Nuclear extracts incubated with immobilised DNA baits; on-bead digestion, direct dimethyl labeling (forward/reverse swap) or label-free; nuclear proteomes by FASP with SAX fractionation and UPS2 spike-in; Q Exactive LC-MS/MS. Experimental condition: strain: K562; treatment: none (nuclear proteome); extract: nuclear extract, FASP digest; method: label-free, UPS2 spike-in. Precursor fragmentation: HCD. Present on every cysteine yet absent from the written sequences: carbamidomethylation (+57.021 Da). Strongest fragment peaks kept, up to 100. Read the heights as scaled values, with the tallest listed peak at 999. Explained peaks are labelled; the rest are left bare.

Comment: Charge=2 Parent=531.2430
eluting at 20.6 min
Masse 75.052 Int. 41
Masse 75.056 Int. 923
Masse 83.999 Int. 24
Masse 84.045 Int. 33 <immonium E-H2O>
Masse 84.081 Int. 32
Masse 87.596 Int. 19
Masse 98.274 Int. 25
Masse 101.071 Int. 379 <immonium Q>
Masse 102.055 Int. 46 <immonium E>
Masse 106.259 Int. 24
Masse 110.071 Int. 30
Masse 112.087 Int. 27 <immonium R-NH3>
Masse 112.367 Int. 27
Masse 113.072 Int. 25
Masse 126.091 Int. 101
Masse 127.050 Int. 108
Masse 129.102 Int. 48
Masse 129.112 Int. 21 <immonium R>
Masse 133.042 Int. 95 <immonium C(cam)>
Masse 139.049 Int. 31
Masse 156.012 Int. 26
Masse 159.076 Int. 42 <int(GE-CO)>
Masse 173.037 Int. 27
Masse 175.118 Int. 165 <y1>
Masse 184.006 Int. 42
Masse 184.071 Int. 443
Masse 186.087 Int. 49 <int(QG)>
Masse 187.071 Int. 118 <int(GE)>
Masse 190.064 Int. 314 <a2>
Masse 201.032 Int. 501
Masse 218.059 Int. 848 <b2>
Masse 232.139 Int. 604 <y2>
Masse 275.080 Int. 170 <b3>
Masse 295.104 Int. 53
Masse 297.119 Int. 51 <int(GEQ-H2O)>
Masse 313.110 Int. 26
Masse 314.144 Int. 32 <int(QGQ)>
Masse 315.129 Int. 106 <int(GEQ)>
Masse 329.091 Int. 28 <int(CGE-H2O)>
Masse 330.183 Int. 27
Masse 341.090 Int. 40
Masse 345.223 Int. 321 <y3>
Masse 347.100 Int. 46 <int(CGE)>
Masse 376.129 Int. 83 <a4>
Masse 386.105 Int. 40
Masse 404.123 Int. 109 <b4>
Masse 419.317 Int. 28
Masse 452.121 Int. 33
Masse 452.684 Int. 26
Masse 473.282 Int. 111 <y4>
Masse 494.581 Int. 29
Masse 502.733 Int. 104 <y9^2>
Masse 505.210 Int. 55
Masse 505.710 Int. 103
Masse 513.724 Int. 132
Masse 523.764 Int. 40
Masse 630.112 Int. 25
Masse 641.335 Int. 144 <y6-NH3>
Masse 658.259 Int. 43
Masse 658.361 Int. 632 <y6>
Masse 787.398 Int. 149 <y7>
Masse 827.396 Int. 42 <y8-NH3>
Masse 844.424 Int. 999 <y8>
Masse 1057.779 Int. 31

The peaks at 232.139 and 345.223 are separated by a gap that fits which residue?
Observed 113.084, residue mass 113.084, matched to leucine or isoleucine (L/I).

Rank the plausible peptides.
GCGEQGQLGR (0.99)

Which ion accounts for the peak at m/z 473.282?
It is y4 at m/z 473.282: the last 4 residues (QLGR), charge 1+.

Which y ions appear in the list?
y1, y2, y3, y4, y6, y7, y8 and y9.

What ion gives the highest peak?
Peak m/z 844.424 -> y8: the last 8 residues (GEQGQLGR), charge 1+.